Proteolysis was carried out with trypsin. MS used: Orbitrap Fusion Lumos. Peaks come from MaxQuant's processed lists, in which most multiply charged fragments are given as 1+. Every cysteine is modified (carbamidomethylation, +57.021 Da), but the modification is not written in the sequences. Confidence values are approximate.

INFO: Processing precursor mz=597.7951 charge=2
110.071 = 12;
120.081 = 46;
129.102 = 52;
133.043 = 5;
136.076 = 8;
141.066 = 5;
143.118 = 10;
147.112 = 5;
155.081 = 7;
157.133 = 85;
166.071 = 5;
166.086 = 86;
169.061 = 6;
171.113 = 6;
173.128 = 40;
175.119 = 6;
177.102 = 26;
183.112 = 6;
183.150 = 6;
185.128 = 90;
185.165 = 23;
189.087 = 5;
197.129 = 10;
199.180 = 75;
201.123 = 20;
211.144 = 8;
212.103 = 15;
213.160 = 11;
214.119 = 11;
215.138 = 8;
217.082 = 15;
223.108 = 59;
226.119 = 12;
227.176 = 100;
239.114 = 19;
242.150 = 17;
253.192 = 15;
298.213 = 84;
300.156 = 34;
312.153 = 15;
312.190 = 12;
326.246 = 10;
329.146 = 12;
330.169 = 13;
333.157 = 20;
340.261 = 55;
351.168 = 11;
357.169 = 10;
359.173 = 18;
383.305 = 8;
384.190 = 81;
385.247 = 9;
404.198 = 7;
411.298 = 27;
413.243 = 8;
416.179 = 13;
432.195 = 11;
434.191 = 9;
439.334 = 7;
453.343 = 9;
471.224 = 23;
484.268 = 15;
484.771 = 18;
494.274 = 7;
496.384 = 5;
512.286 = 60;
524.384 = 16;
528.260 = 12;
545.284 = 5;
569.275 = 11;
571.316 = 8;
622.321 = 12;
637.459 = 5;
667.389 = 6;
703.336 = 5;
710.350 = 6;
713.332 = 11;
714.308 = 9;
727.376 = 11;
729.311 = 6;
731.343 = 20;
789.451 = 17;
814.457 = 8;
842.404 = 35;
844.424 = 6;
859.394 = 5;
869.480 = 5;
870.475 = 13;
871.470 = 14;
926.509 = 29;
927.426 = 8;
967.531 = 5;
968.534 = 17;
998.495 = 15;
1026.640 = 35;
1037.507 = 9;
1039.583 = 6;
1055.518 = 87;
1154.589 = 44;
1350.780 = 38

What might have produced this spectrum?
{"LADLCTGLQGF": "very strong"}

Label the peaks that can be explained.
166.086 y1; 223.108 y2; 351.168 y3; 622.321 y6; 185.128 b2; 300.156 b3; 413.243 b4; 731.343 b7; 844.424 b8; 333.157 y3-H2O; 713.332 b7-H2O; 157.133 a2; 385.247 a4; 432.195 LCTG internal; 120.081 F immonium; 133.043 C(cam) immonium